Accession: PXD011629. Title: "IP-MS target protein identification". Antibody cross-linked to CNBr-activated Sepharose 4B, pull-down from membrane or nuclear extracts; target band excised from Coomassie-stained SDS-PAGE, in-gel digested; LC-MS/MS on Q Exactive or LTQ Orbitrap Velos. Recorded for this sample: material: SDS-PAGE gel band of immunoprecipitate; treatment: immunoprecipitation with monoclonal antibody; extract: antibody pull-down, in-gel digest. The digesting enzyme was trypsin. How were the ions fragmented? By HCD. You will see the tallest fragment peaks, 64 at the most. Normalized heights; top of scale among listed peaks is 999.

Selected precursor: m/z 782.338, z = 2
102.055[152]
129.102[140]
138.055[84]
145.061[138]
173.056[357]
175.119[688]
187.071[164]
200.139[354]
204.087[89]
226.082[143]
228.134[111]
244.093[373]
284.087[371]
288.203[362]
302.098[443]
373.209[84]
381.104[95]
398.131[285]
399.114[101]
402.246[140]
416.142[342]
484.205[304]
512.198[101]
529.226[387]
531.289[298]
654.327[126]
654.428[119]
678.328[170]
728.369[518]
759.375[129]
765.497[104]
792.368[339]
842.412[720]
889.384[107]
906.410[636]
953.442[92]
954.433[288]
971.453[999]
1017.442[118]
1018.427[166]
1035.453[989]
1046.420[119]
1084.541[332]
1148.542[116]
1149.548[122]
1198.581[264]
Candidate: DGENLENNM[Oxidation]ENLR (prob. 99%)
Molecular formula: C60H98N20O27S | Calculated monoisotopic mass: 1562.6631 Da | Share of listed intensity explained: 86% | Backbone bonds with an ion: 11 of 12 | Residues whose order the peaks leave open: D1-G2
Matched peaks:
m/z 971.453: y(8)-CH4SO
m/z 1035.453: y(8)
m/z 842.412: y(7)-CH4SO
m/z 175.119: y(1)
m/z 906.410: y(7)
m/z 728.369: y(6)-CH4SO
m/z 302.098: b(3)
m/z 529.226: b(5)
m/z 244.093: EN internal
m/z 284.087: b(3)-H2O
m/z 288.203: y(2)
m/z 173.056: b(2)
m/z 200.139: NL-CO internal
m/z 416.142: b(4)
m/z 792.368: y(6)
m/z 1084.541: y(9)-CH4SO
m/z 531.289: y(4)
m/z 398.131: b(4)-H2O
m/z 1198.581: y(10)-CH4SO
m/z 678.328: y(5)
m/z 1018.427: y(8)-NH3
m/z 187.071: GE internal
m/z 102.055: Imm-E
m/z 226.082: EN-H2O internal
m/z 402.246: y(3)
m/z 145.061: a(2)
m/z 1149.548: y(9) M+1
m/z 1017.442: y(8)-H2O
m/z 1148.542: y(9)
m/z 228.134: NL internal
m/z 889.384: y(7)-NH3
m/z 512.198: b(5)-NH3
m/z 399.114: b(4)-NH3